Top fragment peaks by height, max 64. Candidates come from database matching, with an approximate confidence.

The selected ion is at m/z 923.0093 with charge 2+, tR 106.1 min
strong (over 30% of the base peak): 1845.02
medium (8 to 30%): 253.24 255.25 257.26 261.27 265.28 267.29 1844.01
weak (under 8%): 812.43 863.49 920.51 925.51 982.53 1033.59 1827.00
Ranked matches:
1) [+304.2071]-FSC[+57.0215]IIGPNGSGK[+304.2071] 90%
Mods: a TMTpro tag on the N-terminus, carbamidomethylation on C3 and a TMTpro tag on K12; Calculated monoisotopic mass: 1844.0111 Da; Precursor error: -3.8 ppm; Intensity explained: 52%; Backbone bonds with an ion: 3 of 11; Precursor neutral mass: 1844.004 Da
Interpreted peaks: 812.43 is b4 | 863.49 is y6 | 920.51 is y7 | 925.51 is b5 | 982.53 is b6 | 1033.59 is y8 | 1845.02 is p

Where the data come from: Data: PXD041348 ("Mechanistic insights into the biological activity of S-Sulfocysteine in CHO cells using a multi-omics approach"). Sample: Cricetulus griseus. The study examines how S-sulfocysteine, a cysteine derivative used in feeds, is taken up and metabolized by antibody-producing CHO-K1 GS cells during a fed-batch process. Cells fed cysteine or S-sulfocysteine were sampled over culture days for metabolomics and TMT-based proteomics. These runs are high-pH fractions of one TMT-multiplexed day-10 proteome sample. Sample details: run type: fraction series; strain: CHO-K1 GS; material: cells; extract: tryptic peptides, high pH reversed-phase fraction; fraction: fraction 4. Protein cleavage by trypsin. Spectra from timsTOF Pro.